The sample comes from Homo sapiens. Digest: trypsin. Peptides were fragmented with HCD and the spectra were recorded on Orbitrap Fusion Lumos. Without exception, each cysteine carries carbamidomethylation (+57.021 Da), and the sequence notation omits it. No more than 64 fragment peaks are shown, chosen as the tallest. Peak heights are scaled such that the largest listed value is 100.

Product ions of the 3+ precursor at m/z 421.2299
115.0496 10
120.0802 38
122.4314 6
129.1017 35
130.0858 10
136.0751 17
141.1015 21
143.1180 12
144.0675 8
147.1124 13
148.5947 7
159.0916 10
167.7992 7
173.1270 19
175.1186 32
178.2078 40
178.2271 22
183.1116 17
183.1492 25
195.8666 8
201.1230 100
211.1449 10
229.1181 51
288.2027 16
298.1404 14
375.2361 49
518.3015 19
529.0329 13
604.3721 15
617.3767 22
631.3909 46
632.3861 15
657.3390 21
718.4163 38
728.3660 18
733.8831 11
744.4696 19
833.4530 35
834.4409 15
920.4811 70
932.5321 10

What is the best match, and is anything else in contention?
LDLSDTK[+114.0429]SIR
Match confidence: very strong

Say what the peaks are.
175.1186: y1 +R, 288.2027: y2 +I, 375.2361: y3 +S, 617.3767: y4 +K[+114.0429], 718.4163: y5 +T, 833.4530: y6 +D, 920.4811: y7 +S, 229.1181: b2 +LD, 201.1230: a2

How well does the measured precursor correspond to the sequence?
A theoretical m/z of 421.2297 puts the error at +0.4 ppm.

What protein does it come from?
Retinol dehydrogenase 11 (RDH11, Q8TC12), residues 99 to 108 (not unique: other genes encoding it, 1).

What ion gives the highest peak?
For m/z 201.1230, the assignment is a2: the first 2 residues (LD), charge 1+, minus CO.

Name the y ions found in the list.
y1, y2, y3, y4, y5, y6 and y7.